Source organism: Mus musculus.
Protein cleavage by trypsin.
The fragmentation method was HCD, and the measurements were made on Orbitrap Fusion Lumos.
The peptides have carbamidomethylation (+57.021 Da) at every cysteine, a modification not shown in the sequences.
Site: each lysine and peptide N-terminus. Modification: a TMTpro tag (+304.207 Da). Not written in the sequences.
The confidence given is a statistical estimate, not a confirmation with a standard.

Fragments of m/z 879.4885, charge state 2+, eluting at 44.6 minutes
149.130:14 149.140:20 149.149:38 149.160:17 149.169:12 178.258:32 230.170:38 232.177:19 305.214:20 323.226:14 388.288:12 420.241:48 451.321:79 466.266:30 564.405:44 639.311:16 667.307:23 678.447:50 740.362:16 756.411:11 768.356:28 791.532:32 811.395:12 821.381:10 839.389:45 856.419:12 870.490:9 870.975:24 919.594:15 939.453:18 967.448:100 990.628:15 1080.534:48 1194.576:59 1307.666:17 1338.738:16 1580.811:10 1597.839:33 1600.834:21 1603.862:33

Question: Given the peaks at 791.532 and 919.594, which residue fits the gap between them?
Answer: The residue mass of glutamine (Q) is 128.059, which matches the gap of 128.062.

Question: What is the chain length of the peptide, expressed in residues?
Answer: 10 amino acid residues.

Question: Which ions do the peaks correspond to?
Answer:
mz,ion
305.214,whole tag
420.241,b(1)
451.321,y(1)
564.405,y(2)
639.311,a(3)
667.307,b(3)
678.447,y(3)
740.362,a(4)
768.356,b(4)
791.532,y(4)
811.395,a(5)
821.381,b(5)-H2O
839.389,b(5)
870.490,parent-H2O^2+
870.975,parent-NH3^2+
919.594,y(5)
939.453,a(6)
967.448,b(6)
990.628,y(6)
1080.534,b(7)
1194.576,b(8)
1307.666,b(9)
1338.738,y(9)

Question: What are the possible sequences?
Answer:
- DSCTAQLNIK	high, 99%